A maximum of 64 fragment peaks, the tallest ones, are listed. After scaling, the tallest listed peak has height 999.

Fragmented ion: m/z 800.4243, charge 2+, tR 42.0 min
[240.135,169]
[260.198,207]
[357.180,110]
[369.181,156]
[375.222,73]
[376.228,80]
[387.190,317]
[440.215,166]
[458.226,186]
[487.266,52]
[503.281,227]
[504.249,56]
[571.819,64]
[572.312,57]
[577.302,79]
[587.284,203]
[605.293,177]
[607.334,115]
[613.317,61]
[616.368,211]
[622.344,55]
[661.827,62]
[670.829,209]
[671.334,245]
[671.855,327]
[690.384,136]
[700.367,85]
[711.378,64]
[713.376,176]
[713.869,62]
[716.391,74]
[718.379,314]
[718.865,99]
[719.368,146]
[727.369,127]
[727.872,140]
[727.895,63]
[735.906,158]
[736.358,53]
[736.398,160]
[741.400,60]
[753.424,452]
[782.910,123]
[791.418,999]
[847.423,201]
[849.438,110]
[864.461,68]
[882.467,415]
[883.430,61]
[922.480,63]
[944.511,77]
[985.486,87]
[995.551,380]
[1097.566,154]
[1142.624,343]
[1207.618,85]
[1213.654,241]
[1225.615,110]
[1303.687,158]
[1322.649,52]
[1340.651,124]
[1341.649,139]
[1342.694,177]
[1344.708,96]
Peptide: unknown
Precursor neutral mass: 1598.834 Da

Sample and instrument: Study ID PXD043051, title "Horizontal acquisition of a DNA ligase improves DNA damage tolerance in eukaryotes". Species sampled: Adineta vaga. Sample conditions: material: whole animal soluble protein extract. Digestion was done with trypsin. The measurements were made on timsTOF Pro.